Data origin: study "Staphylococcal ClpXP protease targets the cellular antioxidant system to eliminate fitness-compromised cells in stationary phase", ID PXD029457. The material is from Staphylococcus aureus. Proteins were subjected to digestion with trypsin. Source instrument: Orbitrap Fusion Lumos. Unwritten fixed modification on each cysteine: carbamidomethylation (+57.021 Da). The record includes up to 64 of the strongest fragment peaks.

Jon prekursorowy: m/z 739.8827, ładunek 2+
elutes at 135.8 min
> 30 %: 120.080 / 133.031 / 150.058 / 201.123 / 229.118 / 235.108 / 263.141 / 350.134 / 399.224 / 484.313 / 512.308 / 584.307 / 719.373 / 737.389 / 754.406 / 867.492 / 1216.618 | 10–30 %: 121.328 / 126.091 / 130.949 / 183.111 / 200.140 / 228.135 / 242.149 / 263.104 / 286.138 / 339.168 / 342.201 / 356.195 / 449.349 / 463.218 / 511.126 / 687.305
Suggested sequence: LGIDIQNISFDIM
Confidence in the match: firm, 99%
Modifications: none
Chemical formula: C66H107N15O21S
Precursor mass error: +1.5 ppm
Matched intensity: 81%
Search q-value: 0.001
Neutral mass: 1477.751 Da
Specificity: one end was not made by the enzyme
Marked peaks: 120.080: imm F; 150.058: y1; 183.111: int(IS-H2O); 200.140: int(NI-CO); 201.123: int(IS); 228.135: int(NI); 229.118: int(ID); 235.108: int(SF); 242.149: int(IQ); 263.104: int(FD); 263.141: y2; 286.138: int(GID); 342.201: int(IDI); 350.134: int(SFD); 356.195: int(IQN); 399.224: b4; 463.218: int(ISFD); 484.313: a5; 512.308: b5; 737.389: b7-NH3; 754.406: b7; 867.492: b8; 1216.618: b11